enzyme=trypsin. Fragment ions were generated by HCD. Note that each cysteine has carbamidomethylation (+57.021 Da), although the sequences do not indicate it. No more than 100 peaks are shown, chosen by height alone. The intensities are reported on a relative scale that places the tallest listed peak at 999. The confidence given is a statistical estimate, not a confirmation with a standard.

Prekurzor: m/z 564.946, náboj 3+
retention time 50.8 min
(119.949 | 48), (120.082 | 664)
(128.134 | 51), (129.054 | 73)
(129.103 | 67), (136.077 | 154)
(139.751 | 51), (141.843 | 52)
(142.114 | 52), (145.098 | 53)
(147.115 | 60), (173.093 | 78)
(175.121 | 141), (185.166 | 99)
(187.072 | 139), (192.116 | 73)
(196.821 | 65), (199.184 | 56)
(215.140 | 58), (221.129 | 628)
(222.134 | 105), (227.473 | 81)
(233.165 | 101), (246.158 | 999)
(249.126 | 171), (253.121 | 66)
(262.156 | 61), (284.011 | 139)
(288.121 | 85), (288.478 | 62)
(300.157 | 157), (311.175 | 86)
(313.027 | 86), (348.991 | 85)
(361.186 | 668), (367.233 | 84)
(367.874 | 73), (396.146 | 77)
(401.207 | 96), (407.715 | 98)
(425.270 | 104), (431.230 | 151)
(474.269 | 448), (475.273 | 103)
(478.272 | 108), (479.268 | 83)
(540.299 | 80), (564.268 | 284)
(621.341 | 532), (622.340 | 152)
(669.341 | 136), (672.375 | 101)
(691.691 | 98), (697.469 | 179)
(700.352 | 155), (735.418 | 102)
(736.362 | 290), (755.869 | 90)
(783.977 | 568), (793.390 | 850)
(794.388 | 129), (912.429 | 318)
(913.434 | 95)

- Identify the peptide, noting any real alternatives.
  EGLITADAEGDFIDAR - confident

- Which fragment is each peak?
  immonium F: 120.082
internal-TA-CO: 145.098
internal-TA: 173.093
y1: 175.121
b2: 187.072
internal-IT: 215.140
y2: 246.158
internal-TAD: 288.121
b3: 300.157
y5(2+): 311.175
y3: 361.186
internal-ITAD: 401.207
y4: 474.269
y4 iso1: 475.273
y5: 621.341
y5 iso1: 622.340
b7: 700.352
y6: 736.362
y7: 793.390
y7 iso1: 794.388

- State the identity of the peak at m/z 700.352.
  m/z 700.352 is due to b7, that is, the first 7 residues (EGLITAD), charge 1+.